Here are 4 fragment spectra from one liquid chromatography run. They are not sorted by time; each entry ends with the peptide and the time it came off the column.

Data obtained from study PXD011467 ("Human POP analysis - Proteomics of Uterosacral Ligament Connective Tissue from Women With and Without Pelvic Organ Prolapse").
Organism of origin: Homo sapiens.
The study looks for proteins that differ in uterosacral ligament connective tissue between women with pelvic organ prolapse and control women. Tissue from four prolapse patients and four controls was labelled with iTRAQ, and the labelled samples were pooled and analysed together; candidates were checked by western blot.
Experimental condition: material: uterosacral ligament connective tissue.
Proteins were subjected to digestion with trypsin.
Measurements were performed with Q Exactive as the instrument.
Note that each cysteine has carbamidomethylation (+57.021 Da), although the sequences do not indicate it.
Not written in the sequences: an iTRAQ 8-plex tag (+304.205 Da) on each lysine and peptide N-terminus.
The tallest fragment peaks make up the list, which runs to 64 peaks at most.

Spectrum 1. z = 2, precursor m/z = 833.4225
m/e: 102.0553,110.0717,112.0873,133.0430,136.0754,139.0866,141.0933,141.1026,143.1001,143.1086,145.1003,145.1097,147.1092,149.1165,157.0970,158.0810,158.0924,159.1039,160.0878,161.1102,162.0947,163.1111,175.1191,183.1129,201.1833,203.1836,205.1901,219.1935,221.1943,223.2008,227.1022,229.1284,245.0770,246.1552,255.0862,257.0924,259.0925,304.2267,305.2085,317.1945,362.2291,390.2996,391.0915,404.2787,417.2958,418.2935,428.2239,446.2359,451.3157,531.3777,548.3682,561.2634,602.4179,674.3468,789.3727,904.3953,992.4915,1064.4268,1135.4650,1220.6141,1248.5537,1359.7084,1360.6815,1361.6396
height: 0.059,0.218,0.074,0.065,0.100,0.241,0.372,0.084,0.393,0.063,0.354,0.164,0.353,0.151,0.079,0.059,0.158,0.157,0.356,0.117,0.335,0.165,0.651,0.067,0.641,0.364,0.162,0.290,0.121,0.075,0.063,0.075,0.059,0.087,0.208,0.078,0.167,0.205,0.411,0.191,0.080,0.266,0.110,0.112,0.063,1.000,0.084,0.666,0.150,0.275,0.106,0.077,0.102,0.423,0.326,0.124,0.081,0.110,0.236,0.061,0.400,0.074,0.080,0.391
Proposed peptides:
- ILACDDLDEAAR: 99%
Peak annotations:
| m/z | ion |
|---|---|
| 418.29 | b1 |
| 446.24 | y4 |
| 175.12 | y1 |
| 674.35 | y6 |
| 1248.55 | y11 |
| 789.37 | y7 |
| 531.38 | b2 |
| 390.30 | a1 |
| 1135.47 | y10 |
| 317.19 | y3 |
| 158.09 | y1-NH3 |
| 904.40 | y8 |
| 391.09 | CDD internal |
| 1064.43 | y9 |
| 602.42 | b3 |
| 246.16 | y2 |
| 428.22 | y4-H2O |
| 992.49 | b6 |
| 561.26 | y5 |
| 229.13 | y2-NH3 |
| 112.09 | immonium R-NH3 |
| 133.04 | immonium C(cam) |
| 1220.61 | b8 |
| 102.06 | immonium E |
| 245.08 | DE internal |
tR = 47.2 min

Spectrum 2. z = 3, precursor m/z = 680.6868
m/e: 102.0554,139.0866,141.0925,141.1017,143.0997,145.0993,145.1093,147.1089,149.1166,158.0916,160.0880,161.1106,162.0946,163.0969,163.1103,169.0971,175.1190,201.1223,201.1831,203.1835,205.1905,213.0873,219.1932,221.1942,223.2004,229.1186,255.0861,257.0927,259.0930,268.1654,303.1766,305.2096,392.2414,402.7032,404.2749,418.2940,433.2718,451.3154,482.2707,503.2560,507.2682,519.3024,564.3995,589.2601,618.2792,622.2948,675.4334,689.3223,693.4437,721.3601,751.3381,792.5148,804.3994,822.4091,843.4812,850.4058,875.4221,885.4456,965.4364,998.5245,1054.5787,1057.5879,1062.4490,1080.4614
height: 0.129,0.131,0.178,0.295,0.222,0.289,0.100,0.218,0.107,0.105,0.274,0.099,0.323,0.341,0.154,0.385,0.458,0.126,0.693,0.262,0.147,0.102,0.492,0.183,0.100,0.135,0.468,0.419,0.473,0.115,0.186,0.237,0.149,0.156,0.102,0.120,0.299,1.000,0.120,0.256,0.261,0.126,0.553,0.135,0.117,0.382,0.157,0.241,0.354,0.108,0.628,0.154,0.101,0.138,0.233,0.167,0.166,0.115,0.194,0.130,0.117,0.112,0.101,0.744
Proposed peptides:
- SDDEVDDPAVELK: 99%
Peak annotations:
| m/z | ion |
|---|---|
| 451.32 | y1 |
| 1080.46 | b7 |
| 751.34 | b4 |
| 564.40 | y2 |
| 622.29 | b3 |
| 693.44 | y3 |
| 507.27 | b2 |
| 305.21 | tag ion |
| 965.44 | b6 |
| 850.41 | b5 |
| 675.43 | y3-H2O |
| 792.51 | y4 |
| 392.24 | b1 |
| 822.41 | a5 |
| 102.06 | immonium E |
| 268.17 | PAV internal |
| 1062.45 | b7-H2O |
tR = 41.1 min

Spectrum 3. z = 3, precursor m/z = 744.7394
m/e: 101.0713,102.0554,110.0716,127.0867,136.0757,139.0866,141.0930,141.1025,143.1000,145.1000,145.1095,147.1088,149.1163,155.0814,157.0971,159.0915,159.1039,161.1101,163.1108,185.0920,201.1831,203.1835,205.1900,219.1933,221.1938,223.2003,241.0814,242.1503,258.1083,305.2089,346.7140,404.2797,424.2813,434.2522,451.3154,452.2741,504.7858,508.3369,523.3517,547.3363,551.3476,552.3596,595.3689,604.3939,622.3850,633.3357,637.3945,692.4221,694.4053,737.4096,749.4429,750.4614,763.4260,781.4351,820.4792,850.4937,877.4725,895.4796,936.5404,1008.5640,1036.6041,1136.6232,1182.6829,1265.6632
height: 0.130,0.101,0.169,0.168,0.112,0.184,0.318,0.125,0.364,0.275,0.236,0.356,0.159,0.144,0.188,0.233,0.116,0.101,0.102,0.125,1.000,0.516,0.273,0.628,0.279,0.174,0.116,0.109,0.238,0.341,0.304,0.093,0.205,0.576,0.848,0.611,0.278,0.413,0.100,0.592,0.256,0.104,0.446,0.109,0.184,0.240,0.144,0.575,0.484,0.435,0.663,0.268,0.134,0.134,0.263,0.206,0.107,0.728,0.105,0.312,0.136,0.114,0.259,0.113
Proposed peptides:
- ELFSNLQEFAGPSGK: 99%
Peak annotations:
| m/z | ion |
|---|---|
| 451.32 | y1 |
| 895.48 | b5 |
| 749.44 | y5 |
| 547.34 | b2 |
| 434.25 | b1 |
| 692.42 | y4 |
| 694.41 | b3 |
| 595.37 | y3 |
| 508.34 | y2 |
| 305.21 | tag ion |
| 1008.56 | b6 |
| 346.71 | y4++ |
| 820.48 | y6 |
| 781.44 | b4 |
| 763.43 | b4-H2O |
| 101.07 | immonium Q |
| 1136.62 | b7 |
| 1265.66 | b8 |
| 877.47 | b5-H2O |
| 102.06 | immonium E |
Apparently also in the isolation window: FVADLWK [z=2] - b2 551.35, b3 622.39, y2 637.39, b4 737.41, b5 850.49, y5 936.54
tR = 64.6 min

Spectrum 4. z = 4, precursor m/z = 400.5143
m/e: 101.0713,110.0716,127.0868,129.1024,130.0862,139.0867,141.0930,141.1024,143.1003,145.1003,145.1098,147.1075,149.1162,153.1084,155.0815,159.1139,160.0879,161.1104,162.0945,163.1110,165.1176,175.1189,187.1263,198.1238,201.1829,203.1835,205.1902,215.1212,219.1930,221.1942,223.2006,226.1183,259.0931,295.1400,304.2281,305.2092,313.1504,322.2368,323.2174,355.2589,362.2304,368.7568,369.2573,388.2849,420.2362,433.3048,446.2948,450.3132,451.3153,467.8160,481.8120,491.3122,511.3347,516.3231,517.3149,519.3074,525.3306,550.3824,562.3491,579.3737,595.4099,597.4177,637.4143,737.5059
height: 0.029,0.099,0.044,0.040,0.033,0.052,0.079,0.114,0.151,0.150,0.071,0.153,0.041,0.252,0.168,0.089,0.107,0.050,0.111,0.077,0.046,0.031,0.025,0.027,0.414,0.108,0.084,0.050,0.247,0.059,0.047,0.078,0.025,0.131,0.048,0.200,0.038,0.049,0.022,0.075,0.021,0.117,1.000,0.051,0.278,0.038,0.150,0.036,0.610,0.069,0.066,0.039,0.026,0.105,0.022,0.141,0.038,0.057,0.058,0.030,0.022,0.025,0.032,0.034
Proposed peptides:
- KPGASVK: 99%
Peak annotations:
| m/z | ion |
|---|---|
| 369.26 | b1++ |
| 451.32 | y1 |
| 305.21 | tag ion |
| 446.29 | b3++ |
| 516.32 | b5-H2O++ |
| 226.12 | PGA internal |
| 481.81 | b4++ |
| 550.38 | y2 |
| 525.33 | b5++ |
| 433.30 | y1-H2O |
| 313.15 | PGAS internal |
| 737.51 | b1 |
| 637.41 | y3 |
tR = 18.6 min